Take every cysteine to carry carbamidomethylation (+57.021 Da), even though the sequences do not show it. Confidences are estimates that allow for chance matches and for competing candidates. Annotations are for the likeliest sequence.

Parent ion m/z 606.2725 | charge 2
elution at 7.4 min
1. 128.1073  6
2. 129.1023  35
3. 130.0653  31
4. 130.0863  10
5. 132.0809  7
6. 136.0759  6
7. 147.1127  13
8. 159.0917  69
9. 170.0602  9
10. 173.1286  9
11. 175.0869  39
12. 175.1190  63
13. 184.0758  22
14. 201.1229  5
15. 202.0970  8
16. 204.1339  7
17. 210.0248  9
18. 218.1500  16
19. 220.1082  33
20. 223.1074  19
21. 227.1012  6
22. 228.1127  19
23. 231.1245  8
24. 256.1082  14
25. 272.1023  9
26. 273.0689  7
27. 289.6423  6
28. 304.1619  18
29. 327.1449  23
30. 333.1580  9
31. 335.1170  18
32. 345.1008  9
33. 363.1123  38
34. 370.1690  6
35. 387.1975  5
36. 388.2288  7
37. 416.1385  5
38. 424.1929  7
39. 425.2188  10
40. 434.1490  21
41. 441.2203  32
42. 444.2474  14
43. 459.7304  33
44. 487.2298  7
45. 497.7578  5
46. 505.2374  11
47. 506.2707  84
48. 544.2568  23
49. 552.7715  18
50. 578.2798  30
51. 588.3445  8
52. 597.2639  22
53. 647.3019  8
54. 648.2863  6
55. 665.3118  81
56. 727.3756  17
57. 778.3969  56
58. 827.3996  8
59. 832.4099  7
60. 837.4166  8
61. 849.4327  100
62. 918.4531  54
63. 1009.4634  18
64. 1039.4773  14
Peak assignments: 175.1190 [y1 +R], 304.1619 [y2 +E], 441.2203 [y3 +H], 578.2798 [y4 +H], 289.6423 [y4++], 665.3118 [y5 +S], 333.1580 [y5++], 778.3969 [y6 +L], 849.4327 [y7 +A], 425.2188 [y7++], 1009.4634 [y8 +C], 505.2374 [y8++], 363.1123 [b2 +W[Oxidation]C], 434.1490 [b3 +A], 424.1929 [y3-NH3], 647.3019 [y5-H2O], 648.2863 [y5-NH3], 832.4099 [y7-NH3], 345.1008 [b2-H2O], 416.1385 [b3-H2O], 175.0869 [a1], 335.1170 [a2], 597.2639 [p-H2O++], 173.1286 [int LS-CO], 201.1229 [int LS], 159.0917 [immonium W]
Best candidate: W[Oxidation]CALSHHER
Est. probability: 90%
Also possible: n/a
Modified residues: oxidation on W1
Elemental formula: C51H74N18O15S
Explained intensity: 53%
Bond coverage: 8 of 8
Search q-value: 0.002
Source protein: Serotransferrin (TF, P02787)
Location: 363-371
Species: Homo sapiens
Precursor neutral mass: 1210.530 Da
Stretches of unproven order: none

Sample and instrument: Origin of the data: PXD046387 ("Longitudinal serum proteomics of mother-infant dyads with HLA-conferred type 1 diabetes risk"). The biological source of the sample is Homo sapiens. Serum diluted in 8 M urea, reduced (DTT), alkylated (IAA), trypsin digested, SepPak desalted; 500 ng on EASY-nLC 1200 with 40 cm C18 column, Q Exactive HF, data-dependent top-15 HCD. Sample conditions: material: cord blood serum; clinical group: HLA-conferred type 1 diabetes risk; time: birth. Proteolytic enzyme: trypsin. Spectra were recorded on Q Exactive HF using HCD fragmentation.